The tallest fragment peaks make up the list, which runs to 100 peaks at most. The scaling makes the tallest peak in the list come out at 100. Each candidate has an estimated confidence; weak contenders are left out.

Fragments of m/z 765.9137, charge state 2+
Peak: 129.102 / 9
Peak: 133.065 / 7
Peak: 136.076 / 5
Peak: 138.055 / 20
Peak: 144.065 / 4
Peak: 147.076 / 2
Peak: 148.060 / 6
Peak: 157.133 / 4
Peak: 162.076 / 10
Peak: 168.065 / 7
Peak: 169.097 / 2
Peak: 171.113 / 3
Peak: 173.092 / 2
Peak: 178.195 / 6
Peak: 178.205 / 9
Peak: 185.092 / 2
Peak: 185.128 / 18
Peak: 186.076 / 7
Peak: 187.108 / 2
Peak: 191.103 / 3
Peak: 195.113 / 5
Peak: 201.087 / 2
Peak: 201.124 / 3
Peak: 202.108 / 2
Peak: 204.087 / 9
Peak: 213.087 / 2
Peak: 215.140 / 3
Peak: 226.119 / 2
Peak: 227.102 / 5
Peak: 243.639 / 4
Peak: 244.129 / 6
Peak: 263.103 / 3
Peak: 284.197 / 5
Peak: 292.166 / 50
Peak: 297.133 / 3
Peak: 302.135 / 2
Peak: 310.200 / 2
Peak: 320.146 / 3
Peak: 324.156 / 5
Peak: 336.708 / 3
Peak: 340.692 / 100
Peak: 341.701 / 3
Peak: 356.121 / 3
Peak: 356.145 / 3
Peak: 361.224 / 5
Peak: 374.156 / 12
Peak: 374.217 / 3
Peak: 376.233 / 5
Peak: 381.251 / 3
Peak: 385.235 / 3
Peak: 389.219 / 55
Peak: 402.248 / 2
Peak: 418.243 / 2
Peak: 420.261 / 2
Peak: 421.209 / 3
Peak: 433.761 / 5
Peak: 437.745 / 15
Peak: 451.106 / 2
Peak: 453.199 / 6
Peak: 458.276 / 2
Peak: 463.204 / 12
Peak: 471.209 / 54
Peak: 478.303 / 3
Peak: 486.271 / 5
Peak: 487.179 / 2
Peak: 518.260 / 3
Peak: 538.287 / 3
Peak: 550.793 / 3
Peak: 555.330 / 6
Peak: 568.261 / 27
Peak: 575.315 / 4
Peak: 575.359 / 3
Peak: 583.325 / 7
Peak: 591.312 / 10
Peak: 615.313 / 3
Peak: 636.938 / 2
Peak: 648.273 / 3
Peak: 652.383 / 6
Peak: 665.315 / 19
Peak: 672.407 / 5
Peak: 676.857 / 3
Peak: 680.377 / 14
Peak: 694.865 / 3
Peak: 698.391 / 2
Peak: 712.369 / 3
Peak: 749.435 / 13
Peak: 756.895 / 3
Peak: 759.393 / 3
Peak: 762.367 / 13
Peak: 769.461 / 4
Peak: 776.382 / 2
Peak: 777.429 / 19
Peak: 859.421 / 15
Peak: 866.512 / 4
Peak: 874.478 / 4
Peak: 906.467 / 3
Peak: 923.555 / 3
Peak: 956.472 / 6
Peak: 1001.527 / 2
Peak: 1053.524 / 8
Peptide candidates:
1) ALVPPPPPPPPPPEE	0.99
Error: -0.1 ppm | Cleavages seen: 12 of 14 | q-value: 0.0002 | Protein: HMA domain-containing protein (LOC112282741, A0A2K1KK92) | Position in protein: 100-114 | Species: Physcomitrium patens | Residues whose order the peaks leave open: A1-L2, P13-E14
Ion assignments:
148.060,y(1)
157.133,a(2)
185.128,b(2)
284.197,b(3)
292.166,internal-PPP
324.156,internal-PPE
356.145,y(3)-H2O
374.156,y(3)
381.251,b(4)
389.219,internal-PPPP
421.209,internal-PPPE
453.199,y(4)-H2O
471.209,y(4)
478.303,b(5)
486.271,internal-PPPPP
518.260,internal-PPPPE
568.261,y(5)
575.359,b(6)
583.325,internal-PPPPPP
615.313,internal-PPPPPE
665.315,y(6)
672.407,b(7)
762.367,y(7)
769.461,b(8)
859.421,y(8)
866.512,b(9)
956.472,y(9)
1053.524,y(10)

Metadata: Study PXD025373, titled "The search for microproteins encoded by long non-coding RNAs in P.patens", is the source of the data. Sample: Physcomitrium patens. Recorded for this sample: material: gametophore; extract: endogenous peptides. No digest: the peptides were measured without adding a protease. The instrument in this experiment was Q Exactive HF; ions were fragmented by HCD.